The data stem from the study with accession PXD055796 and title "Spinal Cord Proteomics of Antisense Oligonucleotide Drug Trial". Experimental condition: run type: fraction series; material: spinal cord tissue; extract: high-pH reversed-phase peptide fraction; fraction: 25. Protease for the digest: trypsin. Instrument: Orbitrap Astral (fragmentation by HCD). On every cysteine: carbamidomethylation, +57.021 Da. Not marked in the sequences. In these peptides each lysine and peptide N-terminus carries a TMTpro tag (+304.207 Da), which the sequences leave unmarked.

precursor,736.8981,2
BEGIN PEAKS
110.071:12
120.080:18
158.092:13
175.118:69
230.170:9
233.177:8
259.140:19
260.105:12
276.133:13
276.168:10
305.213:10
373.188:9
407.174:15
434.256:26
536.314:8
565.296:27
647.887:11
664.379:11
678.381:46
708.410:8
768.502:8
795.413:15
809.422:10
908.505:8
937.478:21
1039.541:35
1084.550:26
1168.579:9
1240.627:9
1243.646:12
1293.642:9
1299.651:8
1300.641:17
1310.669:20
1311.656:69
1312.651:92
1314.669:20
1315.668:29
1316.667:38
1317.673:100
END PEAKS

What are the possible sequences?
EMIMQFITR (secure, 99%)

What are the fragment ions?
ion	m/z
y1	175.118
b3	678.381
y8	1039.541
b2	565.296
b1	434.256
b6	1084.550
b5	937.478
y2-17	259.140
imm. F	120.080
internal MQF	407.174
y6	795.413
y1-17	158.092
y5	664.379
b4	809.422
cleaved tag	305.213
y2	276.168
internal IMQ	373.188
y7	908.505
y4	536.314

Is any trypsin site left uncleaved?
There are none.

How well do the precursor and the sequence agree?
Expected m/z 736.8999; deviation -2.4 ppm.